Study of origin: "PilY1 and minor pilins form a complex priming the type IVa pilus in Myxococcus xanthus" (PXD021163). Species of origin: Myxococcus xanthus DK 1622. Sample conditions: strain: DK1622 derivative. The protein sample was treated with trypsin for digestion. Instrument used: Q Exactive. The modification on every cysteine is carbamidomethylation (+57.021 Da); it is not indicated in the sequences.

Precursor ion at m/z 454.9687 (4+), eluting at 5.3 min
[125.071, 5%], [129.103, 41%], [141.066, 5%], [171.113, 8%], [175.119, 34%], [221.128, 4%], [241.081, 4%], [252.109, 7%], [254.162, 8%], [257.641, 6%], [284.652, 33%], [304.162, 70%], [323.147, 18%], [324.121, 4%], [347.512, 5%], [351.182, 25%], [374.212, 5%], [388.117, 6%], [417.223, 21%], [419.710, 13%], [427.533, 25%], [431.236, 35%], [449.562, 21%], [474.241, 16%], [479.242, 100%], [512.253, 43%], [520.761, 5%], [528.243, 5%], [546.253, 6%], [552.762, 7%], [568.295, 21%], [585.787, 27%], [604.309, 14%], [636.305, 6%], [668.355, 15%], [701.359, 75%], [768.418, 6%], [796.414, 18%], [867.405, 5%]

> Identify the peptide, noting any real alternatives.
TKDGGSTFANHPGKDER
Confidence: 99%
Competing matches: none found

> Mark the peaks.
y1+ 175.119, y2+ 304.162, y5+ 604.309, y6+ 701.359, y6++ 351.182, y7++ 419.710, y9++ 512.253, y10++ 585.787, y11++ 636.305, b6+ 546.253, b6-H2O+ 528.243, internal-NH 252.109, internal-ANH 323.147

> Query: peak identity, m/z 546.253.
You are looking at b6+ at m/z 546.253, which corresponds to the first 6 residues (TKDGGS), charge 1+.

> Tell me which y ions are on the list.
y1, y2, y5, y6, y7, y9, y10 and y11.

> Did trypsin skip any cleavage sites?
2; cleavage was missed after K2 and K14.